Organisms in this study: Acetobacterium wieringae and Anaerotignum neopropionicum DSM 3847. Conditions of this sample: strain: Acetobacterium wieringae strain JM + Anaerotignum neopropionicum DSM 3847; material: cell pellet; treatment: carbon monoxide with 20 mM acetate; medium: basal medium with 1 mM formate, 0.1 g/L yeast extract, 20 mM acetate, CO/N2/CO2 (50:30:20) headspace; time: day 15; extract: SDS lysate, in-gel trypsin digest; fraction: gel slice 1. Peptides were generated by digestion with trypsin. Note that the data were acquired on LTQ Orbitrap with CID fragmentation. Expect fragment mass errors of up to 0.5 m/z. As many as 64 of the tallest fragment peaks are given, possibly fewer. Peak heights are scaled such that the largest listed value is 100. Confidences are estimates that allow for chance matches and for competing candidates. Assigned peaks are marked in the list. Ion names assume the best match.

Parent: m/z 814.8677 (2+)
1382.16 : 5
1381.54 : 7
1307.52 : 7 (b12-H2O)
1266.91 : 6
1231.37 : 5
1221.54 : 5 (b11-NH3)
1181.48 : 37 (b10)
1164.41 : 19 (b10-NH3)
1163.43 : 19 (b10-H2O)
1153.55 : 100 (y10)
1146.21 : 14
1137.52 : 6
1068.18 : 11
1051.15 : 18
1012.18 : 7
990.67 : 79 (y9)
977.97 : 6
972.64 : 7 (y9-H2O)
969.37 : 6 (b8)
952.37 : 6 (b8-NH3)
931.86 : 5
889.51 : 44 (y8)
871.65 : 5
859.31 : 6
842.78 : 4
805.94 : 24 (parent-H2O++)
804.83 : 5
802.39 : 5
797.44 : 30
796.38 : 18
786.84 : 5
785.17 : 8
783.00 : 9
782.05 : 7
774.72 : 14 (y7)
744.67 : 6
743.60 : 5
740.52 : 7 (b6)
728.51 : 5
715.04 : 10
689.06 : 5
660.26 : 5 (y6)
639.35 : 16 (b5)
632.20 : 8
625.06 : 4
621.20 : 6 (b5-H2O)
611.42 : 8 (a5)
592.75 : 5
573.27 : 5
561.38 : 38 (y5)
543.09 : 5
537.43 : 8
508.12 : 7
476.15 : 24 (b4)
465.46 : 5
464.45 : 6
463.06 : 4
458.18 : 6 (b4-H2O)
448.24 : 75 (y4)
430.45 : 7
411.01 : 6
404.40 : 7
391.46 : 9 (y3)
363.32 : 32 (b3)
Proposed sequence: SC(cam)DIYTDNVLGSER (prob. 99%)
Elemental formula: C66H105N19O27S; Error: +3.7 ppm; Matched intensity: 66%; Backbone bonds with an ion: 9 of 13; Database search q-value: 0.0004; Species: Anaerotignum neopropionicum; Precursor neutral mass: 1627.721 Da; Order not fixed by the main ion series: S1-D3, S12-R14